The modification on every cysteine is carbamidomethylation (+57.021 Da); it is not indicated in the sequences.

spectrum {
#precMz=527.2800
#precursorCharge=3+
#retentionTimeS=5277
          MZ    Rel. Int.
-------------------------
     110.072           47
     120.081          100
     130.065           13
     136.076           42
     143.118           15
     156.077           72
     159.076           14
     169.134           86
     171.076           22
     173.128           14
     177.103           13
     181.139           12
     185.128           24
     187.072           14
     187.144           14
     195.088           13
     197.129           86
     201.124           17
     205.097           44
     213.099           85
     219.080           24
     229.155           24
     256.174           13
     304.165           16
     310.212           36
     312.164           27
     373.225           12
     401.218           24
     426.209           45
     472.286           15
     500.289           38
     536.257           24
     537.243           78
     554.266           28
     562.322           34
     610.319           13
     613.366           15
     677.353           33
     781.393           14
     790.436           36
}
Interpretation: FGVPVIADGGIQNVGH
Confidence: 0.99
Monoisotopic mass: 1578.8154 Da
Error: +1.7 ppm
Protein: Inosine-5'-monophosphate dehydrogenase 2 (IMPDH2, P12268)
Location: 357-372
What each peak is:
y1: 156.077
y2: 213.099
y3: 312.164
y4: 426.209
y5: 554.266
y8: 781.393
b2: 205.097
b3: 304.165
b4: 401.218
b5: 500.289
b6: 613.366
y2-H2O: 195.088
y5-NH3: 537.243
a2: 177.103
a4: 373.225
internal AD-CO: 159.076
internal VP-CO: 169.134
internal IA: 185.128
internal AD: 187.072
internal VP: 197.129
internal PVI: 310.212
immonium H: 110.072
immonium F: 120.081

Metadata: This sample is of Homo sapiens origin. The sample: material: cultured cells; fraction: HILIC fraction 8. Precursors were fragmented using HCD.